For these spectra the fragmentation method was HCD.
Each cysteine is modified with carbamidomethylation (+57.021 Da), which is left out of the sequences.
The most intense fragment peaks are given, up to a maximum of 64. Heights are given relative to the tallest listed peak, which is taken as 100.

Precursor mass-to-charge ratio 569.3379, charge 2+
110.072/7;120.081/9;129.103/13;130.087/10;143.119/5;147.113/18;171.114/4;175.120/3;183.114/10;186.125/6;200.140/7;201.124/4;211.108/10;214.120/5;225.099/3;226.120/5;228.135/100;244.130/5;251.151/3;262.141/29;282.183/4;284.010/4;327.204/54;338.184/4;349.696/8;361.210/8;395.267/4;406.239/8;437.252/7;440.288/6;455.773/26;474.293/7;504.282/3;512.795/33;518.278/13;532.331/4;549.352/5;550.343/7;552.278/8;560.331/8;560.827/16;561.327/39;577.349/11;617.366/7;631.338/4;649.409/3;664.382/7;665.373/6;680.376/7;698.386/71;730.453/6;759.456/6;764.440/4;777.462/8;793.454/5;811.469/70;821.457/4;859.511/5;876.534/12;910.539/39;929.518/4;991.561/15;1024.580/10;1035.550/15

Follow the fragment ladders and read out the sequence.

Precursor at m/z 569.3379 and 2+, hence neutral mass 1136.661 Da.

Stepping through the y ions from the C-terminus, beginning from water plus a proton (19.018):
y1 147.113: +128.095 = K
y2 262.141: +115.028 = D
y3 361.210: +99.069 = V
y4 474.293: +113.083 = L/I
y5 561.327: +87.034 = S
y6 698.386: +137.059 = H
y7 811.469: +113.083 = L/I
y8 910.539: +99.070 = V
y9 1024.580: +114.041 = N
Last y ion to whole peptide (MH+): 113.09 = L/I

b series read N-terminus first; origin at a proton (1.007):
b2 228.135: +227.128 = a mass that would fit A + R, or L/I + N, or Q + V
b3 327.204: +99.069 = V
b4 440.288: +113.084 = L/I
b5 577.349: +137.061 = H
b6 664.382: +87.033 = S
b7 777.462: +113.080 = L/I
b8 876.534: +99.072 = V
b9 991.561: +115.027 = D
Last b ion to whole peptide (MH+, less water): 128.10 = K

Answer: the peptide is LNVLHSLVDK, with calculated mass 1136.655 Da. Telling L from I takes more than these masses.

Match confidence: near certain, 99%
Fragment ions:
228.135 b2
698.386 y6
811.469 y7
327.204 b3
910.539 y8
561.327 y5
512.795 y9^2+
262.141 y2
455.773 y8^2+
147.113 y1
560.827 prec-NH3^2+
991.561 b9
129.103 y1-H2O
876.534 b8
577.349 b5
130.087 y1-NH3
1024.580 y9
183.114 int. SL-H2O
211.108 b2-NH3
560.331 prec-H2O^2+
349.696 y6^2+
361.210 y3
406.239 y7^2+
777.462 b7
680.376 y6-H2O
110.072 H immonium
200.140 a2
474.293 y4
664.382 b6
437.252 int. VLHS
759.456 b7-H2O
440.288 b4
186.125 int. NV-CO
859.511 b8-NH3
549.352 a5
214.120 int. NV
244.130 y2-H2O
793.454 y7-H2O
201.124 int. SL
338.184 int. LHS
504.282 y9-NH3^2+
225.099 int. HS
251.151 int. LH